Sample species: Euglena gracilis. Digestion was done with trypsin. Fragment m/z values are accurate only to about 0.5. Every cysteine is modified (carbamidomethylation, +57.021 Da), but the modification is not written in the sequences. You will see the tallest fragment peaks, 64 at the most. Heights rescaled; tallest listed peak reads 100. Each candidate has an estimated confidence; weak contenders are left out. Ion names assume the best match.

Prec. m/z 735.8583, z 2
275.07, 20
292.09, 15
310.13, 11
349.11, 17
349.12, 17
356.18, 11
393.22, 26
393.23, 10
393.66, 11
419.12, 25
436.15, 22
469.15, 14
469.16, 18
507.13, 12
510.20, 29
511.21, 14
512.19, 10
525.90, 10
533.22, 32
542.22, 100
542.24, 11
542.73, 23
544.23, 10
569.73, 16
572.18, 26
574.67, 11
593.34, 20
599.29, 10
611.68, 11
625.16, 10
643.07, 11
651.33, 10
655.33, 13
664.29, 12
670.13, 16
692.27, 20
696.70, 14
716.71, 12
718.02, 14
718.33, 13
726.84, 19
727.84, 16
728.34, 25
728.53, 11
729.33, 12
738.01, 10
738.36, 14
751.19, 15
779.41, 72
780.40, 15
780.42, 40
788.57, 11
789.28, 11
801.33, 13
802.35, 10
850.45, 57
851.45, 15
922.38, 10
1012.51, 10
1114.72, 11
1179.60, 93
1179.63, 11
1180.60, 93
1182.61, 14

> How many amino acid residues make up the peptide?
It has 14 residues.

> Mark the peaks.
y3 +FVK: 393.22
y5 +SL: 593.34
y7 +GE: 779.41
y8 +A: 850.45
y12: 1179.60
b2 +YQ: 292.09
b3 +G: 349.12
b4 +S: 436.15
b7 +GQA: 692.27
b2-NH3: 275.07
b4-NH3: 419.12
a7: 664.29
parent-H2O^2+: 726.84
y7 M+1: 780.40
y8 M+1: 851.45

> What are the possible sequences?
YQGSGQAGESLFVK - near certain, 99%

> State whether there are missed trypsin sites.
Count: 0.

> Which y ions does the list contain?
y3, y5, y7, y8 and y12.

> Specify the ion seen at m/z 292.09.
Peak at m/z 292.09, assigned b2: the first 2 residues (YQ), charge 1+.